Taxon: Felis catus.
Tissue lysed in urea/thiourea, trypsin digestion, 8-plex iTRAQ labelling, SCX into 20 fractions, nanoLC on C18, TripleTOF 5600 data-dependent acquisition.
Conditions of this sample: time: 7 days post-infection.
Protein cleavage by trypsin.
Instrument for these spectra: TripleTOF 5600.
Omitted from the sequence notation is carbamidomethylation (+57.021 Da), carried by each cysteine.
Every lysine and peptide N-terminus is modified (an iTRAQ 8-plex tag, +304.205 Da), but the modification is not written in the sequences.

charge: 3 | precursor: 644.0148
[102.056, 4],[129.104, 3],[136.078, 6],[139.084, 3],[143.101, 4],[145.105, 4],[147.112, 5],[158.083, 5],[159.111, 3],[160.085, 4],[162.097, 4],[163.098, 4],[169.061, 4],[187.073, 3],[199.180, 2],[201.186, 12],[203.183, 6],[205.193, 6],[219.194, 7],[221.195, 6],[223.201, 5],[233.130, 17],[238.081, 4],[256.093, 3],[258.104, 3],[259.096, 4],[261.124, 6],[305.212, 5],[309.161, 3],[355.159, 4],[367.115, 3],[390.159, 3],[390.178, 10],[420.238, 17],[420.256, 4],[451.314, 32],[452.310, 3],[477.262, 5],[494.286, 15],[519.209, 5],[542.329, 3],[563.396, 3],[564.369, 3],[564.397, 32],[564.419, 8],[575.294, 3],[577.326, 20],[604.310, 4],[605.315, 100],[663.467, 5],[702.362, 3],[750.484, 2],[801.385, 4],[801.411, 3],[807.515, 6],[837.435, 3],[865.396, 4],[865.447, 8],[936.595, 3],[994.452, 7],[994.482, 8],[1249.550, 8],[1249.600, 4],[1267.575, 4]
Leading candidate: DGQPYEEGSVIK
Confidence: high
Modified residues: only the fixed ones | Mass error: -4.1 ppm | Explained intensity: 60% | Backbone bonds with an ion: 11 of 11 | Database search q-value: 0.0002 | From protein: SMB domain-containing protein (TINAG, A0ABI7X2L2) | Precursor neutral mass: 1929.023 Da
Fragment ions:
b3 605.315
y1 451.314
y2 564.397
a3 577.326
b1 420.238
PY-CO internal 233.130
b9-H2O 1249.550
b6 994.482
b5 865.447
y5 807.515
PY internal 261.124
immonium Y 136.078
PYEE internal 519.209
y3 663.467
b2 477.262
tag ion 305.212
immonium E 102.056
b9 1267.575
b4 702.362
a5 837.435
y4 750.484